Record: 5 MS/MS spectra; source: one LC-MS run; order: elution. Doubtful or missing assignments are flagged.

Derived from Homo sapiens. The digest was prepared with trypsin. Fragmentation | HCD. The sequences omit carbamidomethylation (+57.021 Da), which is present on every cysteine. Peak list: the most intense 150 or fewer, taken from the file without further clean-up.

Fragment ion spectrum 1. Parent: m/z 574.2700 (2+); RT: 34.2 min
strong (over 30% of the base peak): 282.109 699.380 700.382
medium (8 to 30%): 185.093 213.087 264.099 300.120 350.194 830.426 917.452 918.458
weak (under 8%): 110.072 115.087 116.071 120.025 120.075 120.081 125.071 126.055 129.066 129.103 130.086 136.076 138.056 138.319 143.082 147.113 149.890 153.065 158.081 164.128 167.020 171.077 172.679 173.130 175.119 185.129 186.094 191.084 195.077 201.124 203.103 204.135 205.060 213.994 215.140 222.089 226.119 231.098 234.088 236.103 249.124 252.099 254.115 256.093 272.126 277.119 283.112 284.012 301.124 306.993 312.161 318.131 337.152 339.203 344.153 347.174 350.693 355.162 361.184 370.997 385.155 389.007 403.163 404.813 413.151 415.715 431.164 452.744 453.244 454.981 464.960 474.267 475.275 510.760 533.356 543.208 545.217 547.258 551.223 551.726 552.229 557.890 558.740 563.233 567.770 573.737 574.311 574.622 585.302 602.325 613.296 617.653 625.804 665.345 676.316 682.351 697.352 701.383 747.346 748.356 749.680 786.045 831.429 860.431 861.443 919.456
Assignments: 699.38 -> y6 | 700.38 -> y6 isotope | 300.12 -> b3-H2O | 917.45 -> y8 | 350.19 -> y6 2+ | 918.46 -> y8 isotope | 830.43 -> y7 | 213.09 -> b2-H2O | 361.18 -> y3 | 175.12 -> y1 | 474.27 -> y4 | 350.69 -> y6 2+ isotope | 226.12 -> int(PQ) | 701.38 -> y6 2nd isotope | 831.43 -> y7 isotope | 602.33 -> y5 | 318.13 -> b3 | 682.35 -> y6-NH3 | 301.12 -> b3-H2O isotope | 919.46 -> y8 2nd isotope | 585.30 -> y5-NH3 | 339.20 -> int(PQL) | 231.10 -> b2 | 475.28 -> y4 isotope | 431.16 -> b4-H2O | 415.72 -> y7 2+ | 203.10 -> a2
Peptide candidates:
  (+42.01)-STSMPQLGER - 0.90

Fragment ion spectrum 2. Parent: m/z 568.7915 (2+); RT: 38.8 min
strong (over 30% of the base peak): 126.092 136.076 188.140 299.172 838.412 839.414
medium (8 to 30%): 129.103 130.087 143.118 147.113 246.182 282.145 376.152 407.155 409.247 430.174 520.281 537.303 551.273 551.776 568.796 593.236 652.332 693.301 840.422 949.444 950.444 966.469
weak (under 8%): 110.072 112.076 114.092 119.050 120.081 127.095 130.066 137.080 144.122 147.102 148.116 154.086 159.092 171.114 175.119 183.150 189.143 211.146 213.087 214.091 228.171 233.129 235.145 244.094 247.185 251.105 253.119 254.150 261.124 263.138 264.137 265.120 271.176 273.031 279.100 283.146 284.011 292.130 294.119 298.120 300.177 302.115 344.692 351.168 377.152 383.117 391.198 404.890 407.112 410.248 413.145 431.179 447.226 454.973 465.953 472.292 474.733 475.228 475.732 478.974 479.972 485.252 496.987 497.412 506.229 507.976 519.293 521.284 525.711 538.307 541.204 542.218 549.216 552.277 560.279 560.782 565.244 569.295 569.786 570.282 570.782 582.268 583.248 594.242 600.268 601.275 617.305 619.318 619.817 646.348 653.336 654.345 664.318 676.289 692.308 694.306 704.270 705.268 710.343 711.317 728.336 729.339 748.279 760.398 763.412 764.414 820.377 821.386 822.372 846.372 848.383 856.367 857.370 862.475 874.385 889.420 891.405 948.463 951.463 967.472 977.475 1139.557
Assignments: 838.41 -> y6 | 839.41 -> y6 isotope | 299.17 -> b2 | 136.08 -> Imm-Y | 147.11 -> y1 | 652.33 -> y5 | 949.44 -> y7-NH3 | 130.09 -> y1-NH3 | 143.12 -> a1 | 129.10 -> y1-H2O | 430.17 -> int(QWD) | 246.18 -> y2 | 966.47 -> y7 | 537.30 -> y4 | 409.25 -> y3 | 282.15 -> b2-NH3 | 950.44 -> y7-NH3 isotope | 568.80 -> prec 2+ | 593.24 -> int(WDQY) | 520.28 -> y4-NH3 | 407.16 -> int(DQY) | 840.42 -> y6 2nd isotope | 728.34 -> b5 | 967.47 -> y7 isotope | 519.29 -> y4-H2O | 569.30 -> prec 2+ isotope | 653.34 -> y5 isotope | 244.09 -> int(DQ) | 300.18 -> b2 isotope | 538.31 -> y4 isotope | 891.41 -> b6 | 485.25 -> b3 | 474.73 -> y7-H2O 2+ | 475.23 -> y7-NH3 2+ | 391.20 -> int(QYV) | 560.28 -> prec-NH3 2+ | 594.24 -> int(WDQY) isotope | 410.25 -> y3 isotope | 948.46 -> y7-H2O | 235.15 -> int(YV-CO) | 521.28 -> y4-NH3 isotope | 506.23 -> int(DQYV) | 431.18 -> int(QWD) isotope | 821.39 -> y6-NH3 | 159.09 -> Imm-W | 292.13 -> b4-NH3 2+ | 560.78 -> prec-NH3 2+ isotope | 228.17 -> y2-H2O | 711.32 -> b5-NH3 | 137.08 -> Imm-Y isotope | 302.12 -> int(WD) | 729.34 -> b5 isotope | 582.27 -> b4-H2O | 654.35 -> y5 2nd isotope | 583.25 -> b4-NH3 | 171.11 -> b1 | 148.12 -> y1 isotope | 283.15 -> b2-NH3 isotope | 247.19 -> y2 isotope | 475.73 -> y7-NH3 2+ isotope | 271.18 -> a2 | 263.14 -> int(YV) | 144.12 -> a1 isotope
Peptide candidates:
  (+42.01)-KQWDQYVK - 0.99

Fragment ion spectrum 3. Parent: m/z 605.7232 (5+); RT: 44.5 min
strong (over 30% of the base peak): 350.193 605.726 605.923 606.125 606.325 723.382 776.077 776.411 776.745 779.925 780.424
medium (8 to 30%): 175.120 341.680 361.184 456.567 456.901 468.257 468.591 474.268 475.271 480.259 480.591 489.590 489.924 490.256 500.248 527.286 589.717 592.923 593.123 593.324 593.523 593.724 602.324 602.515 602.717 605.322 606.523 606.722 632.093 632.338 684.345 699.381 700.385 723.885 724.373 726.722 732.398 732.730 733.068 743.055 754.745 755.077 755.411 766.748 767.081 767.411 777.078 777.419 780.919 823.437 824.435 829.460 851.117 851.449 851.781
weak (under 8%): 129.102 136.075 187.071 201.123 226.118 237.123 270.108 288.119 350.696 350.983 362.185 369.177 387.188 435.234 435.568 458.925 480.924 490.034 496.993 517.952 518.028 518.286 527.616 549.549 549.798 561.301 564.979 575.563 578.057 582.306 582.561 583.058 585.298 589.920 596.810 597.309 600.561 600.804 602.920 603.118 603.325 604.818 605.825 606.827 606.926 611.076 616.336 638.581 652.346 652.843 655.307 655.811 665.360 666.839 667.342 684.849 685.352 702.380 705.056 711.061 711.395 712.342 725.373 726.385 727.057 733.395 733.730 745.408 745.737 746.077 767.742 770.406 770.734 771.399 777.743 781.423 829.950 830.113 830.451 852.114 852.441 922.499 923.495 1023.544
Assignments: 605.92 -> prec 5+ isotope | 606.13 -> prec 5+ 2nd isotope | 605.73 -> prec 5+ | 606.33 -> prec 5+ 3rd isotope | 776.41 -> b20 3+ isotope | 776.08 -> b20 3+ | 779.93 -> y14 2+ | 780.42 -> y14 2+ isotope | 350.19 -> y6 2+ | 776.75 -> b20 3+ 2nd isotope | 723.38 -> y13 2+ | 489.59 -> b12 3+ | 474.27 -> y4 | 699.38 -> y6 | 361.18 -> y3 | 593.12 -> prec-CH4SO 5+ isotope | 723.89 -> y13 2+ isotope | 602.32 -> y5 | 593.32 -> prec-CH4SO 5+ 2nd isotope | 777.08 -> b20 3+ 3rd isotope | 732.73 -> b19 3+ isotope | 732.40 -> b19 3+ | 489.92 -> b12 3+ isotope | 851.45 -> b22 3+ isotope | 829.46 -> y15 2+ | 456.57 -> b11 3+ | 592.92 -> prec-CH4SO 5+ | 527.29 -> b13 3+ | 700.39 -> y6 isotope | 500.25 -> b4 | 684.35 -> b11 2+ | 593.52 -> prec-CH4SO 5+ 3rd isotope | 456.90 -> b11 3+ isotope | 341.68 -> y6-NH3 2+ | 490.26 -> b12 3+ 2nd isotope | 733.07 -> b19 3+ 2nd isotope | 851.78 -> b22 3+ 2nd isotope | 175.12 -> y1 | 851.12 -> b22 3+ | 475.27 -> y4 isotope | 350.70 -> y6 2+ isotope | 666.84 -> y12 2+ | 527.62 -> b13 3+ isotope | 852.11 -> b22 3+ 3rd isotope | 187.07 -> int(EG) | 226.12 -> int(PQ) | 667.34 -> y12 2+ isotope | 585.30 -> y5-NH3 | 362.19 -> y3 isotope | 684.85 -> b11 2+ isotope | 564.98 -> b14 3+ | 685.35 -> b11 2+ 2nd isotope
Peptide candidates:
  RDLDM(+15.99)EGRKIHVILARSTSMPQLGER - 0.90

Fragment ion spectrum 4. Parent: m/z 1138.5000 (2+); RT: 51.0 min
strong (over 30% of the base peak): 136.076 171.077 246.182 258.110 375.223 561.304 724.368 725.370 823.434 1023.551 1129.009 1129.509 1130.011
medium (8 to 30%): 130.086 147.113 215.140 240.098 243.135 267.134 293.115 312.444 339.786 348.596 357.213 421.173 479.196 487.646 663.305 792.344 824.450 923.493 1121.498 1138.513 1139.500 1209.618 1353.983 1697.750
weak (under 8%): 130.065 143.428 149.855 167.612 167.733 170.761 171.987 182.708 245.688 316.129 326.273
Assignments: 1129.51 -> prec-H2O 2+ | 724.37 -> y5 | 136.08 -> Imm-Y | 561.30 -> y4 | 246.18 -> y2 | 823.43 -> y6 | 1130.01 -> prec-H2O 2+ isotope | 725.37 -> y5 isotope | 375.22 -> y3 | 258.11 -> int(EQ) | 1023.55 -> y8 | 215.14 -> a2 | 147.11 -> y1 | 293.12 -> int(YE) | 1209.62 -> y10 | 243.14 -> b2 | 1138.51 -> prec 2+ | 357.21 -> y3-H2O | 479.20 -> int(YWE) | 792.34 -> b6 | 240.10 -> int(EQ-H2O) | 663.31 -> b5 | 421.17 -> int(YEQ) | 130.09 -> y1-NH3 | 316.13 -> int(WE)
Peptide candidates:
  ELYEQECN(+0.98)GETVVYWEVK - 0.85

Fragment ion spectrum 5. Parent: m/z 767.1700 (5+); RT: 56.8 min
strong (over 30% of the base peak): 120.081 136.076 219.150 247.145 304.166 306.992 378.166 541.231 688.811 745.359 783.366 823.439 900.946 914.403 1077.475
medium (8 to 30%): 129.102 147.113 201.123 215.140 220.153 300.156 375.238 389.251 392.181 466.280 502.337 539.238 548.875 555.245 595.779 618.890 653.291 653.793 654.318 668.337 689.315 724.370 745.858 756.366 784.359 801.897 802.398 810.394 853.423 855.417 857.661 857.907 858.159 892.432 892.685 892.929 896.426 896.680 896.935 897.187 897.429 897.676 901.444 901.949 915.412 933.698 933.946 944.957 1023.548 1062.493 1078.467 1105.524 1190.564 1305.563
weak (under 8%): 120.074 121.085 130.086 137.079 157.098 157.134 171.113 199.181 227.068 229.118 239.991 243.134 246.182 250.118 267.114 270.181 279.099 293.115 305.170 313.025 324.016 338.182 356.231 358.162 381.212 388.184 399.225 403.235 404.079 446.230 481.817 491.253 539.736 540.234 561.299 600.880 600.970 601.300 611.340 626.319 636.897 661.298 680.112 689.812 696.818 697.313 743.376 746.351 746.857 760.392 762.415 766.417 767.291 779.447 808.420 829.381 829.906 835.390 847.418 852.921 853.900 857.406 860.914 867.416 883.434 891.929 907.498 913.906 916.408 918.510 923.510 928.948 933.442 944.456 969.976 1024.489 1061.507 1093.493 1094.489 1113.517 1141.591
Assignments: 120.08 -> Imm-F | 304.17 -> int(VFG) | 136.08 -> Imm-Y | 1077.48 -> y8 | 914.40 -> y7 | 688.81 -> y11 2+ | 745.36 -> y12 2+ | 900.95 -> y15 2+ | 783.37 -> y6 | 689.32 -> y11 2+ isotope | 668.34 -> y5 | 901.44 -> y15 2+ isotope | 147.11 -> y1 | 745.86 -> y12 2+ isotope | 466.28 -> y3 | 375.24 -> int(KVF) | 915.41 -> y7 isotope | 129.10 -> y1-H2O | 653.29 -> y10 2+ | 539.24 -> y8 2+ | 901.95 -> y15 2+ 2nd isotope | 300.16 -> int(LAD) | 892.43 -> y15-NH3 2+ | 801.90 -> y13 2+ | 802.40 -> y13 2+ isotope | 392.18 -> y6 2+ | 944.96 -> y16 2+ isotope | 653.79 -> y10 2+ isotope | 892.93 -> y15-NH3 2+ isotope | 595.78 -> y9 2+ | 1305.56 -> y10 | 1190.56 -> y9 | 1024.49 -> y17 2+ | 944.46 -> y16 2+ | 601.30 -> y15 3+ isotope | 916.41 -> y7 2nd isotope | 689.81 -> y11 2+ 2nd isotope | 403.24 -> int(VFGV) | 891.93 -> y15-H2O 2+ | 611.34 -> int(PTLLAD) | 358.16 -> int(LED) | 539.74 -> y8 2+ isotope | 762.42 -> b13-NH3 2+ | 305.17 -> int(VFG) isotope | 540.23 -> y8 2+ 2nd isotope | 600.97 -> y15 3+ | 835.39 -> y21 3+ | 270.18 -> int(GVL) | 399.23 -> int(GVLE) | 130.09 -> y1-NH3 | 121.09 -> Imm-F isotope | 171.11 -> b1 | 137.08 -> Imm-Y isotope
Peptide candidates:
  (+42.01)-KTGLYEYKVFGVLEDCSPTLLADIYMDSDYRK - 0.65
  K(+42.01)TGLYEYKVFGVLEDCSPTLLADIYMDSDYRK - 0.15
  KTGLYEYK(+42.01)VFGVLEDCSPTLLADIYMDSDYRK - 0.05
The site of the modification is ambiguous.